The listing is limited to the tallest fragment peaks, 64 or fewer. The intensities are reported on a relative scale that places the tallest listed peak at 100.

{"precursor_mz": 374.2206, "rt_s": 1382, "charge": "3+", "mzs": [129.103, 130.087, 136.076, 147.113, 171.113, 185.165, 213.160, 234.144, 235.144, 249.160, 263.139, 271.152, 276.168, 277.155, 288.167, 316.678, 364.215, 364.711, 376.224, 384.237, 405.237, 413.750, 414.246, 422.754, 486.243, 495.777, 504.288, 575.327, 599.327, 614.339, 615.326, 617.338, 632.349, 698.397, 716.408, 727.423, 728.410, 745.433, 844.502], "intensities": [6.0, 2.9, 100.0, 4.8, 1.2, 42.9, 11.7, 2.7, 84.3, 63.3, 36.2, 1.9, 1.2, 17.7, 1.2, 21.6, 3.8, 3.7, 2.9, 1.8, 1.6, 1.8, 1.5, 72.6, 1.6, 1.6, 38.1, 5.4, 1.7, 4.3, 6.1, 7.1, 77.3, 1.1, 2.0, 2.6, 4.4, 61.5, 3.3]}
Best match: IYVLGGRQSK
Probability: 99%
Could also be: -
Calculated monoisotopic mass: 1119.6400 Da; Error: -0.1 ppm; Intensity explained: 98%; Residues whose order the peaks leave open: G6-Q8
Peak annotations: 136.08 is imm(Y), 235.14 is internal-YV-CO, 632.35 is y6, 422.75 is y8^2, 249.16 is a2, 745.43 is y7, 185.17 is internal-VL-CO, 504.29 is y9^2, 263.14 is internal-YV, 316.68 is y6^2, 277.16 is b2, 213.16 is internal-VL, 615.33 is y6-NH3, 129.10 is y1-H2O, 575.33 is y5, 147.11 is y1, 728.41 is y7-NH3, 614.34 is y6-H2O, 364.22 is y7-H2O^2, 364.71 is y7-NH3^2, 844.50 is y8, 130.09 is y1-NH3, 376.22 is b3, 234.14 is y2, 727.42 is y7-H2O, 271.15 is internal-GGR, 384.24 is internal-LGGR, 413.75 is y8-H2O^2, 495.78 is y9-NH3^2, 414.25 is y8-NH3^2, 171.11 is internal-LG, 288.17 is y5^2

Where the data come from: Sample details: run type: standard. Peptides were fragmented with HCD. Sample: chemically synthesised peptides.